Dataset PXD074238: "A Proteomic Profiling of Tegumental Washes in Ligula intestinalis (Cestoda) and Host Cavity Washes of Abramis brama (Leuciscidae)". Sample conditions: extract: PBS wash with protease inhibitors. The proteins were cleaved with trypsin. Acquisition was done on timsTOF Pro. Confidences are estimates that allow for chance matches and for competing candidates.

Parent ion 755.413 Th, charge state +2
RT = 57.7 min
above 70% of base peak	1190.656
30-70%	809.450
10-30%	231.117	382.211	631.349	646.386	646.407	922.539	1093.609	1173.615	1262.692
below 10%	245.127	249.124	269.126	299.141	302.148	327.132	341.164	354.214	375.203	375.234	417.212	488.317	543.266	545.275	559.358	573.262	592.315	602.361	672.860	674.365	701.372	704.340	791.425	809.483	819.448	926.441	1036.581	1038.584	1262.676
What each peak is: b2-H2O at 231.117 | y2-NH3 at 245.127 | b2 at 249.124 | PGN internal at 269.126 | b3-H2O at 302.148 | y3 at 375.234 | PGNI internal at 382.211 | b4 at 417.212 | y4 at 488.317 | PGNIY internal at 545.275 | y5 at 559.358 | y12^2+ at 631.349 | y6 at 646.386 | y13-H2O^2+ at 672.860 | b7 at 701.372 | y7 at 809.450 | y8 at 922.539 | y9 at 1036.581 | y10 at 1093.609 | y11-NH3 at 1173.615 | y11 at 1190.656
Peptide candidates: {"FTAPGNIYSAILSR": "near certain"}
Modified residues: none
Calculated mass: 1508.7987 Da
Explained intensity: 75%
Backbone bonds with an ion: 10 of 13
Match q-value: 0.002
Termini: one end was not made by the enzyme
Stretches of unproven order: F1-T2, L12-R14